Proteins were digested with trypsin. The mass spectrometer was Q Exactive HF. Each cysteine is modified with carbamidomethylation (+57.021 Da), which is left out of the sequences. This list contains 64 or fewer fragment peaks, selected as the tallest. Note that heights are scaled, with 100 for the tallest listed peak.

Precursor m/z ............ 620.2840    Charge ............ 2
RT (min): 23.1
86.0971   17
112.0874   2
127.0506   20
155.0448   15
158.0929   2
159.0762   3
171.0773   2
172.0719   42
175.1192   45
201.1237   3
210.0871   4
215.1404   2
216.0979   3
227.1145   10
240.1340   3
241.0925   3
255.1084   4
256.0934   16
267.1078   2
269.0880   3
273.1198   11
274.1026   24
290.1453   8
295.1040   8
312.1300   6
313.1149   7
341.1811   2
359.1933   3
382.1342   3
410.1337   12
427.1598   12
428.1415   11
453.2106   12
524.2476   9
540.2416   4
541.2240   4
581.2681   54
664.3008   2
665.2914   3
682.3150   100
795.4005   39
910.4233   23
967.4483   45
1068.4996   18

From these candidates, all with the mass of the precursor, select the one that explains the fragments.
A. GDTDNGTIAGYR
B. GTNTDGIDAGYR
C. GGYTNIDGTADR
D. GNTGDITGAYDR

D = GNTGDITGAYDR. Counting the matched b and y ions gives 2 for A, 5 for B, 2 for C and 12 for D.

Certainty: very high
Peak identities: [(175.1192, "y1"), (290.1453, "y2"), (453.2106, "y3"), (524.2476, "y4"), (581.2681, "y5"), (682.3150, "y6"), (795.4005, "y7"), (910.4233, "y8"), (967.4483, "y9"), (1068.4996, "y10"), (172.0719, "b2"), (273.1198, "b3"), (158.0929, "y1-NH3"), (664.3008, "y6-H2O"), (665.2914, "y6-NH3"), (155.0448, "b2-NH3"), (255.1084, "b3-H2O"), (256.0934, "b3-NH3"), (312.1300, "b4-H2O"), (313.1149, "b4-NH3"), (427.1598, "b5-H2O"), (428.1415, "b5-NH3"), (540.2416, "b6-H2O"), (541.2240, "b6-NH3"), (159.0762, "int TG"), (215.1404, "int IT"), (216.0979, "int NT"), (274.1026, "int TGD"), (86.0971, "immonium L/I"), (112.0874, "immonium R-NH3")]